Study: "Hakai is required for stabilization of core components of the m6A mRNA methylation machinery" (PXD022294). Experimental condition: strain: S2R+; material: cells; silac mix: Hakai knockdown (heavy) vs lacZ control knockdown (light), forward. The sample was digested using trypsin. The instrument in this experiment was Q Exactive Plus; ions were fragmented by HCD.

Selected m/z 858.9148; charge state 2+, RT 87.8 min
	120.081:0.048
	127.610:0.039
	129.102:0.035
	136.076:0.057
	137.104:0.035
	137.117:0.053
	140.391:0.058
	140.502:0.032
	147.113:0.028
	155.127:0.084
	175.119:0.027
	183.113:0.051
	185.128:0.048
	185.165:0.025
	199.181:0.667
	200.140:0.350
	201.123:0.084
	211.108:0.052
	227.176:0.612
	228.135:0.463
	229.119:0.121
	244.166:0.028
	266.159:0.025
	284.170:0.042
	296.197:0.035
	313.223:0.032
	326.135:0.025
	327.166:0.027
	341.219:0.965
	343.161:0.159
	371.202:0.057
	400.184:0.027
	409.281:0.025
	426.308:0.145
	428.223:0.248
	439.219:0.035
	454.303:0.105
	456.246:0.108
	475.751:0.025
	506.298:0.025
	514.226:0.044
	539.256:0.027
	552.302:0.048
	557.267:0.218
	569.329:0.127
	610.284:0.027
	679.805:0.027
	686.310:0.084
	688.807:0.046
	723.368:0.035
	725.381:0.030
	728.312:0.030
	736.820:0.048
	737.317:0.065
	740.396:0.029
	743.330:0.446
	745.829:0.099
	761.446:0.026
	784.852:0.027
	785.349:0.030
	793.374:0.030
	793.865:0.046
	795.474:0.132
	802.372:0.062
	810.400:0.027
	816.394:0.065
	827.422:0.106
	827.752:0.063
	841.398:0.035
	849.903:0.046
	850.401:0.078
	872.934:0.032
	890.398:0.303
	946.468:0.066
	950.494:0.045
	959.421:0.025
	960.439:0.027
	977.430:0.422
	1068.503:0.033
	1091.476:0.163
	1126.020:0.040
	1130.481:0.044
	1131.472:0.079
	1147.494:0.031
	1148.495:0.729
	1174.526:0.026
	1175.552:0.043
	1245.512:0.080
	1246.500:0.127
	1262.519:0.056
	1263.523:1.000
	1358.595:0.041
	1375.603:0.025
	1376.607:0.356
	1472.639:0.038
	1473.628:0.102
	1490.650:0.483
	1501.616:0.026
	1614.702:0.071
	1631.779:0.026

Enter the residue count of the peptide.
Its length is 16 residues.

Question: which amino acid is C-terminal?
Lysine, K.

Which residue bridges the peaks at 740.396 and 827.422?
The two peaks differ by 87.026; this matches serine (S), residue mass 87.032.

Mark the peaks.
  155.127 y1 +K[Label:13C(6)15N(2)]
  284.170 y2 +E
  371.202 y3 +S
  428.223 y4 +G
  557.267 y5 +E
  686.310 y6 +E
  743.330 y7 +G
  890.398 y8 +F
  977.430 y9 +S
  1091.476 y10 +N
  1148.495 y11 +G
  1263.523 y12 +D
  1376.607 y13 +L
  688.807 y13^2
  1490.650 y14 +N
  745.829 y14^2
  802.372 y15^2 +L
  227.176 b2 +IL
  341.219 b3 +N
  454.303 b4 +L
  569.329 b5 +D
  740.396 b7 +GN
  827.422 b8 +S
  137.117 y1-H2O
  266.159 y2-H2O
  539.256 y5-H2O
  959.421 y9-H2O
  1130.481 y11-H2O
  1131.472 y11-NH3
  1245.512 y12-H2O
  1246.500 y12-NH3
  1358.595 y13-H2O
  679.805 y13-H2O^2
  1472.639 y14-H2O
  1473.628 y14-NH3
  736.820 y14-H2O^2
  737.317 y14-NH3^2
  552.302 b5-NH3
  723.368 b7-NH3
  810.400 b8-NH3
  199.181 a2
  313.223 a3
  426.308 a4
  849.903 precursor-H2O^2
  850.401 precursor-NH3^2
  200.140 LN-CO internal
  201.123 LD-CO internal
  228.135 LN internal
  229.119 LD internal
  343.161 NLD internal
  400.184 NLDG internal
  456.246 LNLD internal
  120.081 immonium F

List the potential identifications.
ILNLDGNSFGEEGSEK[Label:13C(6)15N(2)] (near certain, 99%)

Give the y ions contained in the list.
y1, y2, y3, y4, y5, y6, y7, y8, y9, y10, y11, y12, y13, y14 and y15.

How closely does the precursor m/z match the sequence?
theoretical_mz=858.9120; error=+3.3 ppm.

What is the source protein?
Ran GTPase-activating protein (RanGAP, Q9VIW3), residues 321 to 336.